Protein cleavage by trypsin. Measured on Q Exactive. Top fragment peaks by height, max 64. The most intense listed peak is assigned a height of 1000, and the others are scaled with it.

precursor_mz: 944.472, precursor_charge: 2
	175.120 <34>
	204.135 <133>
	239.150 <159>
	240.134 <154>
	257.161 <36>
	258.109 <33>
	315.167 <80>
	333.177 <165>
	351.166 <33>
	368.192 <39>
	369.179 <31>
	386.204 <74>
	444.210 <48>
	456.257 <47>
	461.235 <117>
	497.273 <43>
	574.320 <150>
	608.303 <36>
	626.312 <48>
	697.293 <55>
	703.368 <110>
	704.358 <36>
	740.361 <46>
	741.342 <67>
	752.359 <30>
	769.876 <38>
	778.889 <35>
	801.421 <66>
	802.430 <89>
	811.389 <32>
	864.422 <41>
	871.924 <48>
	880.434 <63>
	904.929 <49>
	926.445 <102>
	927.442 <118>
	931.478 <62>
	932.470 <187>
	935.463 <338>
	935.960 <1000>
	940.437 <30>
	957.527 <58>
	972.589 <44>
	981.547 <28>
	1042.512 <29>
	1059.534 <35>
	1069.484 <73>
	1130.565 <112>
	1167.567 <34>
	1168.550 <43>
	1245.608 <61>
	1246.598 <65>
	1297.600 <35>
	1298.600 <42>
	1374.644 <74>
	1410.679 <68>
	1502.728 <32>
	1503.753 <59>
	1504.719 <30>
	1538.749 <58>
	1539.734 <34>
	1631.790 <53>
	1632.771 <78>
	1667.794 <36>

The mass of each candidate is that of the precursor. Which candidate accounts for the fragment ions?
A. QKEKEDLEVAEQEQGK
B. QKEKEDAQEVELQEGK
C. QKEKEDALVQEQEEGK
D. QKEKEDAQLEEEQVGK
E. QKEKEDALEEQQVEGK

B, namely QKEKEDAQEVELQEGK. b and y ions that find a matching peak: 11 for A, 16 for B, 11 for C, 11 for D and 11 for E.

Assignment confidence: high
Fragment ions:
m/z 204.14: y2
m/z 239.15: b2-H2O
m/z 240.13: b2-NH3
m/z 257.16: b2
m/z 258.11: int. QE
m/z 315.17: y3-H2O
m/z 333.18: y3
m/z 368.19: b3-H2O
m/z 369.18: b3-NH3
m/z 386.20: b3
m/z 444.21: y4-NH3
m/z 461.24: y4
m/z 497.27: b4-NH3
m/z 574.32: y5
m/z 626.31: b5-NH3
m/z 703.37: y6
m/z 740.36: b6-H2O
m/z 741.34: b6-NH3
m/z 769.88: b13-NH3 2+
m/z 802.43: y7
m/z 811.39: b7-H2O
m/z 871.92: y15-NH3 2+
m/z 880.43: y15 2+
m/z 931.48: y8
m/z 935.46: prec-H2O 2+
m/z 935.96: prec-NH3 2+
m/z 940.44: b8-NH3
m/z 1042.51: y9-NH3
m/z 1059.53: y9
m/z 1069.48: b9-NH3
m/z 1130.57: y10
m/z 1167.57: b10-H2O
m/z 1168.55: b10-NH3
m/z 1245.61: y11
m/z 1297.60: b11-NH3
m/z 1298.60: b11-NH3 iso1
m/z 1374.64: y12
m/z 1410.68: b12-NH3
m/z 1502.73: y13
m/z 1538.75: b13-NH3
m/z 1631.79: y14
m/z 1667.79: b14-NH3